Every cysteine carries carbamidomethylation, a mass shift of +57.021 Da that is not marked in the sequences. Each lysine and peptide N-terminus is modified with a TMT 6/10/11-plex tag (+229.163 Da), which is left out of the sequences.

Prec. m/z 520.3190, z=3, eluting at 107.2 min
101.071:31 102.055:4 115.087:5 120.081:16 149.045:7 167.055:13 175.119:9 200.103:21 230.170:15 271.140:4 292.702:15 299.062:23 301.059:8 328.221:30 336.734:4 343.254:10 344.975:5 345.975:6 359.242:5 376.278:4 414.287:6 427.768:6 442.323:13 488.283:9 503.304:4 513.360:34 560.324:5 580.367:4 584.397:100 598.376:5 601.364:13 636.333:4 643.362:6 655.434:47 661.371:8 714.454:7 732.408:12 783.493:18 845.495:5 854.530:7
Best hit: SSVGTALLLELAR
ID confidence: 90%
Other candidates: none found
Formula: C66[13C]4H124N17[15N]O21; Monoisotopic mass: 1557.9293 Da; Mass error: +3.8 ppm; Matched intensity: 18%; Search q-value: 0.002; Measured neutral mass: 1557.935 Da
Fragment matches: 175.119 (y1) | 359.242 (y3) | 488.283 (y4) | 601.364 (y5) | 714.454 (y6) | 503.304 (b3) | 560.324 (b4) | 661.371 (b5) | 732.408 (b6) | 845.495 (b7) | 643.362 (b5-H2O) | 102.055 (imm. E) | 230.170 (whole tag)

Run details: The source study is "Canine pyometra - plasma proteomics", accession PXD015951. Sample source (organism): Canis lupus familiaris. The sample: material: blood plasma. The digest was prepared with trypsin. MS used: Q Exactive Plus.